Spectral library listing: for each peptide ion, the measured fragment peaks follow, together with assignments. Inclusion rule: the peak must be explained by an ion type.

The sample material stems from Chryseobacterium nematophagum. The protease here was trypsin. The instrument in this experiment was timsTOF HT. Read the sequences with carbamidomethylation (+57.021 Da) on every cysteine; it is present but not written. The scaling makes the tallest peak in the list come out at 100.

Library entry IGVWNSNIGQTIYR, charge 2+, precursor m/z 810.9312
(301.1309,4%) = internal-WN
(338.1823,4%) = y2
(428.2646,4%) = a4
(451.2656,5%) = y3
(456.2651,5%) = b4
(542.3123,3%) = a5
(552.3149,13%) = y4
(553.2786,4%) = b5-NH3
(570.3040,7%) = b5
(640.3106,5%) = b6-NH3
(657.3312,5%) = b6
(667.8267,7%) = y11-NH3 2+
(680.3681,8%) = y5
(737.3947,63%) = y6
(753.3749,3%) = b7-H2O
(771.3806,9%) = b7
(850.4821,22%) = y7
(867.4362,3%) = b8-NH3
(884.4617,13%) = b8
(964.5229,12%) = y8
(1051.5558,32%) = y9
(1165.5969,24%) = y10
(1334.6655,12%) = y11-NH3
(1351.6724,11%) = y11
(1432.7299,3%) = y12-H2O
(1490.7407,5%) = y13-NH3
(1620.8517,100%) = p
Confidence: high

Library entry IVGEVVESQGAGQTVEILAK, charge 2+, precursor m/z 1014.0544
(331.2351,25%) = y3
(399.2237,19%) = b4
(444.3216,13%) = y4
(498.2946,27%) = b5
(573.3638,14%) = y5
(597.3571,29%) = b6
(672.4305,20%) = y6
(698.4128,16%) = a7
(726.4020,56%) = b7
(773.4729,36%) = y7
(795.4216,15%) = b8-H2O
(901.5180,15%) = y8
(941.4858,17%) = b9
(958.5601,41%) = y9
(998.5249,32%) = b10
(1005.5327,23%) = p-NH3 2+
(1029.6063,14%) = y10
(1069.5504,12%) = b11
(1086.6196,100%) = y11
(1214.6572,13%) = y12
(1301.7021,24%) = y13
(1430.7531,23%) = y14
(1529.8236,41%) = y15
(1583.8015,13%) = b16
Confidence: high

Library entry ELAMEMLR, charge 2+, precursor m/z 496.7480
(288.2000,8%) = y2
(331.1581,15%) = y5-H2O 2+
(419.2449,29%) = y3
(530.2820,16%) = y4-H2O
(548.2867,100%) = y4
(679.3289,57%) = y5
(750.3666,88%) = y6
Confidence: high